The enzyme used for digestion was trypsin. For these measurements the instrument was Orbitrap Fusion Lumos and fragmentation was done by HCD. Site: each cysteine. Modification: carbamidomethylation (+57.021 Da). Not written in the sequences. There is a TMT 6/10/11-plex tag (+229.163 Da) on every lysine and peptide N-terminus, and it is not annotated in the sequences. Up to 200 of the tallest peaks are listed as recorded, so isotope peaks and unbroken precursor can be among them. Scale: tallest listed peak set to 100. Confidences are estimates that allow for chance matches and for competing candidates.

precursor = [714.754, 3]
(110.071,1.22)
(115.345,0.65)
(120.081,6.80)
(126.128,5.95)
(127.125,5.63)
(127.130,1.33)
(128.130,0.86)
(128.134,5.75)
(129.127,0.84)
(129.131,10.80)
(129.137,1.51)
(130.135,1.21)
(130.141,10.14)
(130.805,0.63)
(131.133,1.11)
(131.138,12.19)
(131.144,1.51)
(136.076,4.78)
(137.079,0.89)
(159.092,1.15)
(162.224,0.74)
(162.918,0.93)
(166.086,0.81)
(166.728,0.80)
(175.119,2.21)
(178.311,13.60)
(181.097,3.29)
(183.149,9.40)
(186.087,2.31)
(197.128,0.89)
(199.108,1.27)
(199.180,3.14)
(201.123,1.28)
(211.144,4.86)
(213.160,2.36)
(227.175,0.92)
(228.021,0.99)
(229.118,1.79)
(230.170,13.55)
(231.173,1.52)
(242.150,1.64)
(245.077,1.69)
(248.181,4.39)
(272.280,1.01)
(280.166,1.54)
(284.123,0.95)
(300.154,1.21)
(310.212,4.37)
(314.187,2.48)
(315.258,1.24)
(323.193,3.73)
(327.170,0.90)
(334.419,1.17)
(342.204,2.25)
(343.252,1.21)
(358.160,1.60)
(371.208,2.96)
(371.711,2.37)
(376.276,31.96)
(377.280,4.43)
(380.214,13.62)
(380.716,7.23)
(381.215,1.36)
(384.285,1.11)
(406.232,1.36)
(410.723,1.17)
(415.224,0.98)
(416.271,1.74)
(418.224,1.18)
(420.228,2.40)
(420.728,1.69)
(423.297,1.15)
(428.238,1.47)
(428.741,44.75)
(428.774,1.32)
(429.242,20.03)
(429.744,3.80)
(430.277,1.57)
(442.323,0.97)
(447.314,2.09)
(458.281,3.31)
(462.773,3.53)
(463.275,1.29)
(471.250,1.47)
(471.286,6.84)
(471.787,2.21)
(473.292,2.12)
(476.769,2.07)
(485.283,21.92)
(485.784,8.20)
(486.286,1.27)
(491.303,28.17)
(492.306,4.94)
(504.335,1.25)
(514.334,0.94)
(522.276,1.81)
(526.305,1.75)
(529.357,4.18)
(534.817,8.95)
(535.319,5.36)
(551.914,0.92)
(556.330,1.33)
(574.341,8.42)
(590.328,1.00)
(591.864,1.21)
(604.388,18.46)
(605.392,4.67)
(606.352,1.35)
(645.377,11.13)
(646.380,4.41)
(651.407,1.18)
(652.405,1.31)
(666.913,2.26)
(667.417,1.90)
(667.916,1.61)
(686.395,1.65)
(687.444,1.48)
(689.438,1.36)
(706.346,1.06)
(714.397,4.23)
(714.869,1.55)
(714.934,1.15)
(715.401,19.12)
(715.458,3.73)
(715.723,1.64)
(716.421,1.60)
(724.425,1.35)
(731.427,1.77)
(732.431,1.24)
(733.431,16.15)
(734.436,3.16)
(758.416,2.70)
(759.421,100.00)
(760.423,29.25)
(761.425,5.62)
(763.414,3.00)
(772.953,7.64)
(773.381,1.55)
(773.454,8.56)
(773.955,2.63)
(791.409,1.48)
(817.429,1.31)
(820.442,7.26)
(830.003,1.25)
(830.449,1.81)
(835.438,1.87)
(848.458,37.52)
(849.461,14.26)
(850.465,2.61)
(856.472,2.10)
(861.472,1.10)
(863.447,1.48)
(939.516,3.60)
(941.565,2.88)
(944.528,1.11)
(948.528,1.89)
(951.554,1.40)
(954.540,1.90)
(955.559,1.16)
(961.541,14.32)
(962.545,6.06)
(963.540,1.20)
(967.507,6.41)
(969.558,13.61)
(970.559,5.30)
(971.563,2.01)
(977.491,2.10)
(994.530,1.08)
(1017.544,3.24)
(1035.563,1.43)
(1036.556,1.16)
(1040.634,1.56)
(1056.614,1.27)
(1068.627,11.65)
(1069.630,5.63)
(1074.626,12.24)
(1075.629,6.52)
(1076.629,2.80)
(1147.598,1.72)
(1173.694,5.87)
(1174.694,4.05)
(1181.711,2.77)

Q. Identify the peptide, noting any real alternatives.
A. SVGTANPLVLIDEIDK
Probability: 99%

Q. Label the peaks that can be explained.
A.
759.42	b6
848.46	y5
376.28	y1
760.42	b6+i
491.30	y2
604.39	y3
733.43	y4
961.54	y6
849.46	y5+i
969.56	b8
230.17	tag ion
1074.63	y7
131.14	tag reporter
1068.63	b9
645.38	b5
129.13	tag reporter
130.14	tag reporter
183.15	internal PL-CO
574.34	b4
1075.63	y7+i
962.55	y6+i
126.13	tag reporter
1173.69	y8
128.13	tag reporter
1069.63	b9+i
127.13	tag reporter
761.43	b6+2i
970.56	b8+i
492.31	y2+i
211.14	internal PL
605.39	y3+i
377.28	y1+i
646.38	b5+i
310.21	internal PLV
1174.69	y8+i
734.44	y4+i
199.18	internal LI-CO
941.57	a8
1076.63	y7+2i
1181.71	b10
850.47	y5+2i
213.16	internal LV
186.09	internal AN
342.20	internal LID
473.29	b3
856.47	b7
971.56	b8+2i
830.45	y5-H2O
229.12	internal ID
731.43	a6
416.27	b2
245.08	internal DE
358.16	internal IDE
1040.63	a9
231.17	tag ion+i
129.14	tag reporter
131.14	tag reporter
951.55	b8-H2O
127.13	tag reporter
556.33	b4-H2O
201.12	internal ID-CO
1056.61	y7-H2O
732.43	a6+i
130.14	tag reporter
963.54	y6+2i
651.41	internal PLVLID
423.30	internal PLVL
131.13	tag reporter
227.18	internal LI
128.13	tag reporter
129.13	tag reporter